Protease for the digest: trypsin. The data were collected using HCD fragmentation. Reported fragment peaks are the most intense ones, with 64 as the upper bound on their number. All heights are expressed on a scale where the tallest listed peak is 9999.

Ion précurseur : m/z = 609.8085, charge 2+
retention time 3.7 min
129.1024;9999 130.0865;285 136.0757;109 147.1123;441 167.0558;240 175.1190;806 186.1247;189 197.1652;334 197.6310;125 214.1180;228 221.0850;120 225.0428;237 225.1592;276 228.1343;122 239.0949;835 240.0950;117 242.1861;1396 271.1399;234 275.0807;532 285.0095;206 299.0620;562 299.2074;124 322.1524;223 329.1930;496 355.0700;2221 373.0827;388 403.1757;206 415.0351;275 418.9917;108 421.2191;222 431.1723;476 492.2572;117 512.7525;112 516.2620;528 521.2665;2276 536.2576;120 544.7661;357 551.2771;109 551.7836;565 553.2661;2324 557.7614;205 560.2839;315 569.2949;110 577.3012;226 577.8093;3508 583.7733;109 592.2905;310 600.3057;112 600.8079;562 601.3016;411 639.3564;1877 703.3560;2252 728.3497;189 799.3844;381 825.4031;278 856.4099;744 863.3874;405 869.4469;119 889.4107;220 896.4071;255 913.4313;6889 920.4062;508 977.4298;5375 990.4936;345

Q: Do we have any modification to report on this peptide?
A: Yes, specifically carbamidomethylation on C5 and oxidation on M10.

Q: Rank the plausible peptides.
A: LKGGC[+57.0215]PNAVM[+15.9949]R - 99%

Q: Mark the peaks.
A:
| m/z | ion |
|---|---|
| 175.1190 | y1 |
| 225.1592 | b2-NH3 |
| 242.1861 | b2 |
| 275.0807 | internal GGC[+57.0215] |
| 299.2074 | b3 |
| 322.1524 | y2 |
| 403.1757 | internal KGGC[+57.0215] |
| 421.2191 | y3 |
| 492.2572 | y4 |
| 516.2620 | b5 |
| 521.2665 | y10-CH4SO^2 |
| 553.2661 | y10^2 |
| 577.8093 | p-CH4SO^2 |
| 600.8079 | p-H2O^2 |
| 639.3564 | y6-CH4SO |
| 703.3560 | y6 |
| 799.3844 | y7-CH4SO |
| 856.4099 | y8-CH4SO |
| 863.3874 | y7 |
| 913.4313 | y9-CH4SO |
| 920.4062 | y8 |
| 977.4298 | y9 |